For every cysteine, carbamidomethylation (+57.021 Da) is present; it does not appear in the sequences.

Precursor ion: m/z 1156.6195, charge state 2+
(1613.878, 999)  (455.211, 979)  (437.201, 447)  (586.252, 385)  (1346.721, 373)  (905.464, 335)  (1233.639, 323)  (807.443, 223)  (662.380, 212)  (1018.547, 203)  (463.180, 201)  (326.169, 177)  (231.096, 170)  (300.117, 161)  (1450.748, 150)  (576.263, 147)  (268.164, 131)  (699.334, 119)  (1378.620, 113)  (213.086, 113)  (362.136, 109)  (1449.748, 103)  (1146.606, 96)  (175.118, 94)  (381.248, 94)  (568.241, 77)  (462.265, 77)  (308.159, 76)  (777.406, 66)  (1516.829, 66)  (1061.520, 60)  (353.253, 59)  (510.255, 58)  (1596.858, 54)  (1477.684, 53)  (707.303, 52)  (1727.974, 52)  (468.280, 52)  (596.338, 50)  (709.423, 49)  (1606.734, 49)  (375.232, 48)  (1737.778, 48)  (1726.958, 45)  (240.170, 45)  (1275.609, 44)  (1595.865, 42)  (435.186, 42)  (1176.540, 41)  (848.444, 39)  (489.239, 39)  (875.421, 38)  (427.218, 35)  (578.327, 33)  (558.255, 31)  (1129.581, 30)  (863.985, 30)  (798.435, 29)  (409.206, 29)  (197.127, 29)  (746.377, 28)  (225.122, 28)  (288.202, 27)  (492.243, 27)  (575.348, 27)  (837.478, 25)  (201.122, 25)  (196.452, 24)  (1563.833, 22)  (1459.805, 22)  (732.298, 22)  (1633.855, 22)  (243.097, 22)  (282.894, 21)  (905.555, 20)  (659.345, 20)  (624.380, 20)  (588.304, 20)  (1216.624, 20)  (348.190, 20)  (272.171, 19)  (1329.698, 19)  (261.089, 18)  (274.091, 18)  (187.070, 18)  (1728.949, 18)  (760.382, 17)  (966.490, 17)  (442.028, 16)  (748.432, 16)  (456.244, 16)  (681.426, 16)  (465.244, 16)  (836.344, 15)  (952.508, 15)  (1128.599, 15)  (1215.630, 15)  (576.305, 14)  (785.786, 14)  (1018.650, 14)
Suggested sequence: [Gln->pyro-Glu]-QLTEMLPGILSQLGADSLSSLR (prob. 0.90)
Matched intensity: 76% | Precursor neutral mass: 2311.224 Da | Order not shown by the fragments: Q1-L2
Fragment matches: 175.118 (y1); 187.070 (internal-AD); 197.127 (a2); 201.122 (internal-LS); 213.086 (internal-TE-H2O); 225.122 (b2); 231.096 (internal-TE); 261.089 (internal-EM); 268.164 (internal-LPG); 288.202 (y2); 308.159 (b3-H2O); 326.169 (b3); 362.136 (internal-TEM); 375.232 (y3); 381.248 (internal-LPGI); 427.218 (a4); 437.201 (b4-H2O); 455.211 (b4); 462.265 (y4); 468.280 (internal-PGILS); 558.255 (a5); 568.241 (b5-H2O); 575.348 (y5); 586.252 (b5); 596.338 (internal-PGILSQ); 662.380 (y6); 699.334 (b6); 760.382 (y7-NH3); 777.406 (y7); 798.435 (y16-H2O 2+); 807.443 (y16 2+); 848.444 (y8); 863.985 (y17 2+); 905.464 (y9); 966.490 (b9); 1018.547 (y10); 1128.599 (y11-H2O); 1129.581 (y11-NH3); 1146.606 (y11); 1215.630 (y12-H2O); 1216.624 (y12-H2O 13C); 1233.639 (y12); 1329.698 (y13-NH3); 1346.721 (y13); 1459.805 (y14); 1516.829 (y15); 1595.865 (y16-H2O); 1596.858 (y16-NH3); 1613.878 (y16); 1726.958 (y17); 1727.974 (y17 13C)

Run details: The sample was obtained from Sparus aurata. Experimental condition: material: skin mucus; treatment: hypoxia. The protease used was trypsin. The instrument was Q Exactive.